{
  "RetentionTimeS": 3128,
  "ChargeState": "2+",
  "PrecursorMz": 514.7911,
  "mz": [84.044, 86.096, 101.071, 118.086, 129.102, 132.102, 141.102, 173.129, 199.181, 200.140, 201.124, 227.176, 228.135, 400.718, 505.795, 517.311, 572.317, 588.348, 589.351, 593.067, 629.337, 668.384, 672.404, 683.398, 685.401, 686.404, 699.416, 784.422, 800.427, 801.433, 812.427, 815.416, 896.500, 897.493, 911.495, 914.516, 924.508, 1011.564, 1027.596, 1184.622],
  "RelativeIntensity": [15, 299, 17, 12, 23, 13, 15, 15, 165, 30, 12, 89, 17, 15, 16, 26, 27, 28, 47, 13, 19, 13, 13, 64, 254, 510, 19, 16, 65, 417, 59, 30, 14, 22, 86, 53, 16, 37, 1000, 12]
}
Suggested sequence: NLEERVAVV 0.99
Mods: none
Calculated monoisotopic mass: 1027.5662 Da
Share of listed intensity explained: 15%
Bonds covered: 4 of 8
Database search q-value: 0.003
Protein match: Son of sevenless homolog 1 (SOS1, Q07889)
Organism: Homo sapiens
Stretches of unproven order: N1-L2, E4-A7
Explained peaks:
- immonium L/I, 86.096
- b8, 911.495
- b7, 812.427
- a2, 200.140
- b2, 228.135
- y7-NH3, 784.422
- immonium E-H2O, 84.044
- y6, 672.404
- y1, 118.086

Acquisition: In terms of species, the sample is from Homo sapiens. Peptides analyzed as is, no protease digest. Acquired on Orbitrap Fusion.